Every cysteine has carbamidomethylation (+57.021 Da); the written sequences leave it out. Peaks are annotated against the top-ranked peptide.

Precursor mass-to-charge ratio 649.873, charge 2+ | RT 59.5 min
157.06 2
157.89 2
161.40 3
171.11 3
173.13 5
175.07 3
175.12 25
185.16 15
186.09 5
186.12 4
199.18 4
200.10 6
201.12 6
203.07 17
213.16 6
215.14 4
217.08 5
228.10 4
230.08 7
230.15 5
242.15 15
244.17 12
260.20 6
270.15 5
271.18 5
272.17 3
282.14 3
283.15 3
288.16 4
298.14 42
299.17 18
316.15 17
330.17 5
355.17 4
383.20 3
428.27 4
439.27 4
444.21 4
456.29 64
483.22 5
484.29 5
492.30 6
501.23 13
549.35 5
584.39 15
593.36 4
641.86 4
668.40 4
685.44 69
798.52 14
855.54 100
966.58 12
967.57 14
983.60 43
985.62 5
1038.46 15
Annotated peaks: y_8+ at 855.54 | y_6+ at 685.44 | y_4+ at 456.29 | y_9+ at 983.60 | b_3-H2O+ at 298.14 | y_1+ at 175.12 | int(IQG) at 299.17 | b_3+ at 316.15 | b_2+ at 203.07 | int(IQ) at 242.15 | y_5+ at 584.39 | y_7+ at 798.52 | b_5+ at 501.23 | y_9-NH3+ at 966.58 | y_9++ at 492.30 | int(SI) at 201.12 | y_2-NH3+ at 271.18 | int(QG) at 186.09 | b_5-H2O+ at 483.22 | int(TK) at 230.15 | int(SI-CO) at 173.13 | b_4+ at 444.21 | int(IT) at 215.14 | a_3+ at 288.16 | y_4-NH3+ at 439.27 | y_8++ at 428.27 | a_2+ at 175.07 | int(GI) at 171.11
Call: DSIQGITKPAIR
Assignment confidence: 99%
Modified residues: none | Elemental formula: C56H99N17O18 | Monoisotopic mass: 1297.7354 Da | Bonds covered: 8 of 11 | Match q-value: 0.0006 | Residues whose order the peaks leave open: D1-S2, P9-I11

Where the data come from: Digested with trypsin. The data come from Q Exactive.